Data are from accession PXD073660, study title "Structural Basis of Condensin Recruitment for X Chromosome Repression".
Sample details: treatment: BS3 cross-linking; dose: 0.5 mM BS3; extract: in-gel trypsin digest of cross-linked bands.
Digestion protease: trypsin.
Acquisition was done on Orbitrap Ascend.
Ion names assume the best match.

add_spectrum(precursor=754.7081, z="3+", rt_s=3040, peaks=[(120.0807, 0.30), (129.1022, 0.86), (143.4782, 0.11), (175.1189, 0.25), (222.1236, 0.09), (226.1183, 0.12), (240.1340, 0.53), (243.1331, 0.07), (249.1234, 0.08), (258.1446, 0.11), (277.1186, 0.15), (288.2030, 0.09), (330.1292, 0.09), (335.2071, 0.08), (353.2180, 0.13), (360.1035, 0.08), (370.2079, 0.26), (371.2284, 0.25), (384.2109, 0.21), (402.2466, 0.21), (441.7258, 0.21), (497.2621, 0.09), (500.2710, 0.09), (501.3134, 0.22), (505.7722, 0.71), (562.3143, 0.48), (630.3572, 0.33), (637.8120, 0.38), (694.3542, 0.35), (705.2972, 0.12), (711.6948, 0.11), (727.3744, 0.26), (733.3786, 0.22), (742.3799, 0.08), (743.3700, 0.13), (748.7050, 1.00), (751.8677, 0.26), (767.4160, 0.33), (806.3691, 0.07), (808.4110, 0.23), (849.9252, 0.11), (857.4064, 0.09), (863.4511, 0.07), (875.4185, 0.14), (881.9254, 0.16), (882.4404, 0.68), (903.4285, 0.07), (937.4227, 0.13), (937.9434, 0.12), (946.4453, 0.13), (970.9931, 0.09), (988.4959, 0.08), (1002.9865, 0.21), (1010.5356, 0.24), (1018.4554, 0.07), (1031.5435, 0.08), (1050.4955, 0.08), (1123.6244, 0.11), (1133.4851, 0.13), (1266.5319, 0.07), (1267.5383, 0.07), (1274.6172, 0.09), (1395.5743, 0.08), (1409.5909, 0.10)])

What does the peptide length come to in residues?
It contains 18 residues.

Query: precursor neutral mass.
2261.102 Da [(m/z − 1.00728) × 3].

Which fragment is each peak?
175.1189 = y1 +R, 288.2030 = y2 +I, 402.2466 = y3 +N, 501.3134 = y4 +V, 630.3572 = y5 +E, 767.4160 = y6 +H, 384.2109 = y6²⁺, 882.4404 = y7 +D, 441.7258 = y7²⁺, 1010.5356 = y8 +K, 505.7722 = y8²⁺, 1123.6244 = y9 +L, 562.3143 = y9²⁺, 1274.6172 = y10 +C[+47.9847], 637.8120 = y10²⁺, 694.3542 = y11²⁺ +L, 751.8677 = y12²⁺ +D, 808.4110 = y13²⁺ +L, 881.9254 = y14²⁺ +M[+15.9949], 946.4453 = y15²⁺ +E, 1002.9865 = y16²⁺ +I, 711.6948 = y17³⁺ +K, 258.1446 = b2 +EK, 371.2284 = b3 +I, 500.2710 = b4 +E, 875.4185 = b7 +M[+15.9949]LD, 988.4959 = b8 +L, 497.2621 = y8-NH3²⁺, 849.9252 = y14-CH4SO²⁺, 937.9434 = y15-NH3²⁺, 970.9931 = y16-CH4SO²⁺, 240.1340 = b2-H2O, 353.2180 = b3-H2O, 742.3799 = b6-H2O, 743.3700 = b6-NH3, 857.4064 = b7-H2O, 733.3786 = parent-CH4SO³⁺, 748.7050 = parent-H2O³⁺, 243.1331 = internal IE

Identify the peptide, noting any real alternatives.
1. EKIEM[+15.9949]LDLC[+47.9847]LKDHEVNIR (prob. 0.90)